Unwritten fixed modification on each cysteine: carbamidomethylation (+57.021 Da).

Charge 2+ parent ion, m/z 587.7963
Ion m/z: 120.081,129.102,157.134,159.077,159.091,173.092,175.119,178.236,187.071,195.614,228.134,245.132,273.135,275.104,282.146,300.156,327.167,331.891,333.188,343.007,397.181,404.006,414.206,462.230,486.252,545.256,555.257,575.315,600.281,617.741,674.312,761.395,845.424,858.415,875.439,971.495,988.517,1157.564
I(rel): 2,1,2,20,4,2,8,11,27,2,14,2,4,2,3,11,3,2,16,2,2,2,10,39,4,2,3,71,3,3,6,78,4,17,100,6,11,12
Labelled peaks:
mz,ion
159.077,a2
159.091,immonium W
175.119,y1
187.071,b2
228.134,internal LN
282.146,b3-H2O
300.156,b3
333.188,y3
462.230,y4
486.252,y8-NH3²⁺
575.315,y5
600.281,b5
761.395,y6
858.415,y7-NH3
875.439,y7
971.495,y8-NH3
988.517,y8
Plausible peptides:
* N(deam)ALNWLESAR: near certain
Mods: deamidation on N1 | Elemental formula: C51H79N15O17 | Calculated monoisotopic mass: 1173.5778 Da | Share of listed intensity explained: 84% | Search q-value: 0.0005 | Measured neutral mass: 1173.578 Da | Order taken from the database: N1-A2, S8-A9

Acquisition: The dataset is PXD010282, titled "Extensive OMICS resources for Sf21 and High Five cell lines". The study covers Spodoptera frugiperda and Trichoplusia ni. The sample: strain: High Five; material: cells; extract: tryptic peptides, high pH reversed-phase prefractionated; method: MaxQuant Andromeda peak list, HCD FTMS. Digestion of the proteins employed trypsin. Charge deconvolution was applied to those fragments whose charge was readable.